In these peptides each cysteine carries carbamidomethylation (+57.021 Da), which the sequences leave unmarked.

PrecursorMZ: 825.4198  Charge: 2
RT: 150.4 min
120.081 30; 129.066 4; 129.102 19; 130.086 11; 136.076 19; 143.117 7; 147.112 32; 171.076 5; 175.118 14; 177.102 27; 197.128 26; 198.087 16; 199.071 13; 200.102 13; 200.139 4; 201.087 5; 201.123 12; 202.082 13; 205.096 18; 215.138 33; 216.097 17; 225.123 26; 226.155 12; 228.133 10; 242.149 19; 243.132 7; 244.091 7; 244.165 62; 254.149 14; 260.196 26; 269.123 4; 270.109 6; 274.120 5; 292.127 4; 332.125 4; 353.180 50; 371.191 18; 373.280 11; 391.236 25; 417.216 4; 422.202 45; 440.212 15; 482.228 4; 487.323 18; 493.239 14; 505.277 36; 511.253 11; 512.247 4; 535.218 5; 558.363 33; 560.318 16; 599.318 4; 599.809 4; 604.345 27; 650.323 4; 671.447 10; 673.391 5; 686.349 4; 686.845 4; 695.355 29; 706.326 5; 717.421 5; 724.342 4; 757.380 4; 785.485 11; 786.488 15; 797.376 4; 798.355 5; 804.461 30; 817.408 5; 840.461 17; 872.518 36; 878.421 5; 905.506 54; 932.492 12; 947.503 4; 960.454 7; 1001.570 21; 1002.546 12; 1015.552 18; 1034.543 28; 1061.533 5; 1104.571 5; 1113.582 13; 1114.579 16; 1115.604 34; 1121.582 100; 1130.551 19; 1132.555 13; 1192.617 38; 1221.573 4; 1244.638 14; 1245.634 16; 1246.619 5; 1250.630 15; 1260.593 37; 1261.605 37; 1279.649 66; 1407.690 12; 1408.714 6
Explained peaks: 147.112 is y1+ +K | 244.165 is y2+ +P | 391.236 is y3+ +F | 505.277 is y4+ +N | 604.345 is y5+ +V | 717.421 is y6+ +L | 804.461 is y7+ +S | 905.506 is y8+ +T | 1034.543 is y9+ +E | 1121.582 is y10+ +S | 1192.617 is y11+ +A | 1279.649 is y12+ +S | 1407.690 is y13+ +Q | 243.132 is b2+ +EL | 371.191 is b3+ +Q | 129.102 is y1-H2O+ | 130.086 is y1-NH3+ | 226.155 is y2-H2O+ | 695.355 is y13-H2O++ | 225.123 is b2-H2O+ | 353.180 is b3-H2O+ | 440.212 is b4-H2O+ | 511.253 is b5-H2O+ | 215.138 is a2+ | 198.087 is int(QS-H2O) | 201.123 is int(SL) | 216.097 is int(QS) | 242.149 is int(LQ) | 120.081 is imm. F
Peptide: ELQSASETSLVNFPK
Confidence: 99%
Calculated monoisotopic mass: 1648.8308 Da
Error: -3.5 ppm
Share of listed intensity explained: 49%
Backbone bonds with an ion: 13 of 14
Precursor neutral mass: 1648.825 Da
Likely interfering peptide: GFSNENESNIANIIK (2+, m/z 825.41): 205.096 is b2+ | 260.196 is y2+ | 292.127 is b3+ | 373.280 is y3+ | 487.323 is y4+ | 558.363 is y5+ | 671.447 is y6+ | 785.485 is y7+ | 872.518 is y8+ | 1115.604 is y10+ | 1244.638 is y11+

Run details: Derived from Homo sapiens. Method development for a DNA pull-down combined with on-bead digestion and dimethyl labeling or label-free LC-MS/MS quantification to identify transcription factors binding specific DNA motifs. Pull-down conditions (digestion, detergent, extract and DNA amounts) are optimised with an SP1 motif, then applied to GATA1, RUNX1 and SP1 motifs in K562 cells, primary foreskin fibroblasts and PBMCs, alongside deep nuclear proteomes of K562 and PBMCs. The sample: strain: K562; treatment: none (nuclear proteome); extract: nuclear extract, FASP digest; method: label-free, SAX fractionation; fraction: SAX pH 8. Enzyme: trypsin. The technique used to fragment the peptides was HCD.